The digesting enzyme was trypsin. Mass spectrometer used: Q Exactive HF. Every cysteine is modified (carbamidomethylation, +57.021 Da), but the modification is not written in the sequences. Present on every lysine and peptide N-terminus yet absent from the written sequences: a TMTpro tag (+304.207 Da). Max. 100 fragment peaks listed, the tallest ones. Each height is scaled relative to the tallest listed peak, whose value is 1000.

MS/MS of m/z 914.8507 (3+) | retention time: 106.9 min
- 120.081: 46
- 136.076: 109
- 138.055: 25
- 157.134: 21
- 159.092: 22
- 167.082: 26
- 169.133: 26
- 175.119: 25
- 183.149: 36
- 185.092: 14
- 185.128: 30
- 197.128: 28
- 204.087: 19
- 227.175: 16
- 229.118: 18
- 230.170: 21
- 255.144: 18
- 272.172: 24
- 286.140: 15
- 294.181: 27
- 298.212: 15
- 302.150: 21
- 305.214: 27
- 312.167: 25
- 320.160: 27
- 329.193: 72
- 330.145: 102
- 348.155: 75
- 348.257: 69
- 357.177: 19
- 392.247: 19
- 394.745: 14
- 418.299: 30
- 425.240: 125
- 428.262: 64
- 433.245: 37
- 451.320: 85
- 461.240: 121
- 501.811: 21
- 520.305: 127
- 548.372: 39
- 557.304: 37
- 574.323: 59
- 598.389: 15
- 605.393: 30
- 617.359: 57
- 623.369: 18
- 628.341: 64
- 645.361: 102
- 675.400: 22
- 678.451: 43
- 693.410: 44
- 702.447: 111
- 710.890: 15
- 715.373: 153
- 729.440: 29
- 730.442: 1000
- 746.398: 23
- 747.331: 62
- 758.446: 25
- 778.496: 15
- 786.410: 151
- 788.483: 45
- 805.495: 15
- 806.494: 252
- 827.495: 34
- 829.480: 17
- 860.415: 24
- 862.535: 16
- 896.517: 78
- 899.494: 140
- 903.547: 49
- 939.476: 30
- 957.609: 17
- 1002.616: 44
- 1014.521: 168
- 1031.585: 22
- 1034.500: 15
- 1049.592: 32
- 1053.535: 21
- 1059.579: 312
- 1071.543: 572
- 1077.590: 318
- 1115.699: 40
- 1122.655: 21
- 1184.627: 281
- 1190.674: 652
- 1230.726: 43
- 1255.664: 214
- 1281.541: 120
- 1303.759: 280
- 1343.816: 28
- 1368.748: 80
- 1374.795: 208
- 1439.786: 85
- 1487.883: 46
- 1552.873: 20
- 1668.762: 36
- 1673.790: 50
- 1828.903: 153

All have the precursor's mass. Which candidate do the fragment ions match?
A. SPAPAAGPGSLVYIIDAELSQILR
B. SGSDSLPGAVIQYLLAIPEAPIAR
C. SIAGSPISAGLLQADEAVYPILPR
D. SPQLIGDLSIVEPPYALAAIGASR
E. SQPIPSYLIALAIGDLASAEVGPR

E; SQPIPSYLIALAIGDLASAEVGPR.

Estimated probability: 99%
Ions assigned:
ion	m/z
y1	175.119
y2	272.172
y3	329.193
y4	428.262
y5	557.304
y6	628.341
y7	715.373
y8	786.410
y9	899.494
y10	1014.521
y11	1071.543
y12	1184.627
y13	1255.664
y14	1368.748
y15	1439.786
y16	1552.873
b1	392.247
b2	520.305
b3	617.359
b4	730.442
b5	827.495
b7	1077.590
b8	1190.674
b9	1303.759
b10	1374.795
b11	1487.883
y2-NH3	255.144
y3-NH3	312.167
y11-H2O	1053.535
b6-H2O	896.517
b7-H2O	1059.579
a4	702.447
a7	1049.592
internal-IA-CO	157.134
internal-PS-H2O	167.082
internal-PS	185.092
internal-IA	185.128
internal-LI	227.175
internal-DL	229.118
internal-IGD	286.140
internal-LIA	298.212
internal-PSY-H2O	330.145
internal-PSY	348.155
internal-AIGD	357.177
internal-IPSY	461.240
internal-PSYLI	574.323
internal-PSYLIA	645.361
imm. Y	136.076
intact tag	305.214